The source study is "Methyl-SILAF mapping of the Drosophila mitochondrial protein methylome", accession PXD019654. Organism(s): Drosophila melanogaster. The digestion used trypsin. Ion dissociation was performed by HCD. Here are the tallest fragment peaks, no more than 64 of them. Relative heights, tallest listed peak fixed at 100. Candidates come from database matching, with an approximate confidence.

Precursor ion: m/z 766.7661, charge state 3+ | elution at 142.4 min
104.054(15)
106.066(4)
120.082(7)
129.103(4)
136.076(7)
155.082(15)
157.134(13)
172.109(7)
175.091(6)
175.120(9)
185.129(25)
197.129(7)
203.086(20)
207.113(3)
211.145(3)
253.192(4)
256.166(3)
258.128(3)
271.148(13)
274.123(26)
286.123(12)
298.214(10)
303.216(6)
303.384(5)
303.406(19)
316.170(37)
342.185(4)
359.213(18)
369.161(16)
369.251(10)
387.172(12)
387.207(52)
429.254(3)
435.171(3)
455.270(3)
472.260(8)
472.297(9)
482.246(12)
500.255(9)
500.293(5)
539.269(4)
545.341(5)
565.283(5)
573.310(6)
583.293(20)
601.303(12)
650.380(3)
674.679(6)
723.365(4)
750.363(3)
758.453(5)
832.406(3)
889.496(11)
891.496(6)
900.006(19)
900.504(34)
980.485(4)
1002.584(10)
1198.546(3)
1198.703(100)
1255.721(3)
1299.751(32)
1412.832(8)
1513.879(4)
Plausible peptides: {"IAMAIPGMTLTPVLMNVLEKR": 0.99}
Mods: none
Mass error: +4.0 ppm
Explained intensity: 72%
Cleavages seen: 14 of 20
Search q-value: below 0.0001
Protein: Sideroflexin-1-3 (Sfxn1-3, Q9VN13)
Location: 233-253
Taxon: Drosophila melanogaster
Measured neutral mass: 2297.276 Da
Residues whose order the peaks leave open: I1-A2, P6-M8, P12-V13, N16-V17, L18-E19
Fragment ions: 175.120 [y1], 303.216 [y2], 545.341 [y4], 758.453 [y6], 889.496 [y7], 1002.584 [y8], 1198.703 [y10], 1299.751 [y11], 650.380 [y11 2+], 1412.832 [y12], 1513.879 [y13], 900.006 [y16 2+], 185.129 [b2], 316.170 [b3], 387.207 [b4], 500.293 [b5], 891.496 [y16-NH3 2+], 157.134 [a2], 359.213 [a4], 472.297 [a5], 155.082 [int. PG], 175.091 [int. AM-CO], 197.129 [int. PV], 203.086 [int. AM], 211.145 [int. IP], 274.123 [int. AMA], 286.123 [int. PGM], 387.172 [int. PGMT], 500.255 [int. PGMTL], 601.303 [int. PGMTLT], 104.054 [Imm-M], 900.504 [y16 2+ 13C]